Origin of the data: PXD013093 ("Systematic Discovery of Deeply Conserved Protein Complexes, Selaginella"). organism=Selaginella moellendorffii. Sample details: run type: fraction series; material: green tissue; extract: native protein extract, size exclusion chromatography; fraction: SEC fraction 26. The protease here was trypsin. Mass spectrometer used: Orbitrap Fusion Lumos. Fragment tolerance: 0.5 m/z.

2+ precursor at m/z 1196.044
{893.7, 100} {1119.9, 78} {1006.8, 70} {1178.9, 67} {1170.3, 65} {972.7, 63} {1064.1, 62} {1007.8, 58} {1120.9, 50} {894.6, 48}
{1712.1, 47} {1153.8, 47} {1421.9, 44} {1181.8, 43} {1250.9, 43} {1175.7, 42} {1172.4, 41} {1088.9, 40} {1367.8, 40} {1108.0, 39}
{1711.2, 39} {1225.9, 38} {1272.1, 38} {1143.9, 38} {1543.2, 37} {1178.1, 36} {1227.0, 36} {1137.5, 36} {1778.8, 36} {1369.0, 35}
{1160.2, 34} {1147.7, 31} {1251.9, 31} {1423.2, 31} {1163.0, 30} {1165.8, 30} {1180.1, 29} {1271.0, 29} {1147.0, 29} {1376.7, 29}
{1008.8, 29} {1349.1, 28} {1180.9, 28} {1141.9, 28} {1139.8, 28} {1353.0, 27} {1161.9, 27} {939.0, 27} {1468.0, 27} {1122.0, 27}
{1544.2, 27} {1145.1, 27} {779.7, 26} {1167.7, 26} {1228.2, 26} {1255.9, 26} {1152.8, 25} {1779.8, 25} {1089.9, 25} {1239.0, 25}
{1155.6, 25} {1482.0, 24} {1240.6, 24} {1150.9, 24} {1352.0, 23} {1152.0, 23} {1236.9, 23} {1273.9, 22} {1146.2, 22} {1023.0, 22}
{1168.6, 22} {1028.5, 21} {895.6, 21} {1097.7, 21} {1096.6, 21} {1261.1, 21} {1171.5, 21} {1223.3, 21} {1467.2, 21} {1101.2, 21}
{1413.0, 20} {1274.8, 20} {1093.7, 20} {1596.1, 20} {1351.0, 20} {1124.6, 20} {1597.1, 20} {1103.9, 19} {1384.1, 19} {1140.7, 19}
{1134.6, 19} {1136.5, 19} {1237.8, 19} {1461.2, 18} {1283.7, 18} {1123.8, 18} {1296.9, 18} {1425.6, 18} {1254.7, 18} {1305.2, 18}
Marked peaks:
779.7	y7
893.7	y8
894.6	y8 iso1
1006.8	y9
1119.9	y10
1120.9	y10 iso1
1250.9	y11
1251.9	y11 iso1
1254.7	b11-H2O
1352.0	y12
1596.1	y14
1597.1	y14 iso1
1711.2	y15
1712.1	y15 iso1
First choice: EYSSTIDEDTMLLNSSELSTR
Estimated probability: 90%
Modified residues: none
Elemental formula: C98H159N25O42S
Calculated monoisotopic mass: 2390.0795 Da
Share of listed intensity explained: 20%
Cleavages seen: 8 of 20